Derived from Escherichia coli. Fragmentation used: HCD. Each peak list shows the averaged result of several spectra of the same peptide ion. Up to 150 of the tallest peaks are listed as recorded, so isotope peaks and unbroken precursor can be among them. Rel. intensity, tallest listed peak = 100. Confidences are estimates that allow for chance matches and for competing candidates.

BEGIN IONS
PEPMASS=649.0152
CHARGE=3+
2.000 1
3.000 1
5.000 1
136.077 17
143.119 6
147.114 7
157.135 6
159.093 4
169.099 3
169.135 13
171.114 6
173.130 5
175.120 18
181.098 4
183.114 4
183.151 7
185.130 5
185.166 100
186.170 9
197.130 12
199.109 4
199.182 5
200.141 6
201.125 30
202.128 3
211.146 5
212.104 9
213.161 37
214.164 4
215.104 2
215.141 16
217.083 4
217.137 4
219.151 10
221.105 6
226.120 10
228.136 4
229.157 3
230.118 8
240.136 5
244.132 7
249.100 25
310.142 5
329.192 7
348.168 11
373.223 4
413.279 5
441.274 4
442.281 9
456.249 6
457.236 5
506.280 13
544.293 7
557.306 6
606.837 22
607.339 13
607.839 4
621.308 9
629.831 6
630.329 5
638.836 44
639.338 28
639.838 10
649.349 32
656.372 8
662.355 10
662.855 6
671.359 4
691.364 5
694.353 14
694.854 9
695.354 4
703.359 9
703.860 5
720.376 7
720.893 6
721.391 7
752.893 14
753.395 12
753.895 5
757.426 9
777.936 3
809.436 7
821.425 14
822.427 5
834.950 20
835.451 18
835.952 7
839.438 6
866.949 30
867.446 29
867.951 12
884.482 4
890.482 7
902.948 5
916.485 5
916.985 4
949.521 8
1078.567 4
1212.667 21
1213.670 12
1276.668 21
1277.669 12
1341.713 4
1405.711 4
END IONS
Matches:
1) LVDIVEPTEKTVDALM[Oxidation]R | 0.99
Modifications: oxidation on M16; Theoretical neutral mass: 1944.0238 Da; Explained intensity: 72%; Bonds covered: 13 of 16; Source protein: Small ribosomal subunit protein uS10 (rpsJ, P0A7R5); Stretches of unproven order: P7-T8, A14-M16
Assigned peaks: 157.135 -> int AL-28 | 171.114 -> int PT-28 | 173.130 -> int TV-28 | 175.120 -> y(1) | 181.098 -> int PT-18 | 183.114 -> int TV-18 | 185.130 -> int AL | 185.166 -> a(2) | 186.170 -> a(2) isotope | 199.109 -> int PT | 201.125 -> int TV | 202.128 -> int TV isotope | 213.161 -> b(2) | 214.164 -> b(2) isotope | 215.104 -> int VD | 413.279 -> a(4) | 441.274 -> b(4) | 442.281 -> y(4)-64 | 456.249 -> int PTEK | 457.236 -> int DIVE | 506.280 -> y(4) | 557.306 -> y(5)-64 | 606.837 -> y(11)-64^2 | 607.339 -> y(11)-64^2 isotope | 607.839 -> y(11)-64^2 2nd isotope | 621.308 -> y(5) | 629.831 -> y(11)-18^2 | 630.329 -> y(11)-18^2 isotope | 638.836 -> y(11)^2 | 639.338 -> y(11)^2 isotope | 639.838 -> y(11)^2 2nd isotope | 656.372 -> y(6)-64 | 671.359 -> y(12)-64^2 | 694.353 -> y(12)-18^2 | 694.854 -> y(12)-18^2 isotope | 695.354 -> y(12)-18^2 2nd isotope | 703.359 -> y(12)^2 | 703.860 -> y(12)^2 isotope | 720.376 -> y(6) | 720.893 -> y(13)-64^2 | 721.391 -> y(13)-64^2 isotope | 752.893 -> y(13)^2 | 753.395 -> y(13)^2 isotope | 753.895 -> y(13)^2 2nd isotope | 757.426 -> y(7)-64 | 809.436 -> y(14)^2 | 821.425 -> y(7) | 822.427 -> y(7) isotope | 834.950 -> y(15)-64^2 | 835.451 -> y(15)-64^2 isotope | 835.952 -> y(15)-64^2 2nd isotope | 866.949 -> y(15)^2 | 867.446 -> y(15)^2 isotope | 867.951 -> y(15)^2 2nd isotope | 884.482 -> y(16)-64^2 | 916.485 -> y(16)^2 | 916.985 -> y(16)^2 isotope | 949.521 -> y(8) | 1078.567 -> y(9) | 1212.667 -> y(11)-64 | 1213.670 -> y(11)-64 isotope | 1276.668 -> y(11) | 1277.669 -> y(11) isotope | 1341.713 -> y(12)-64 | 1405.711 -> y(12)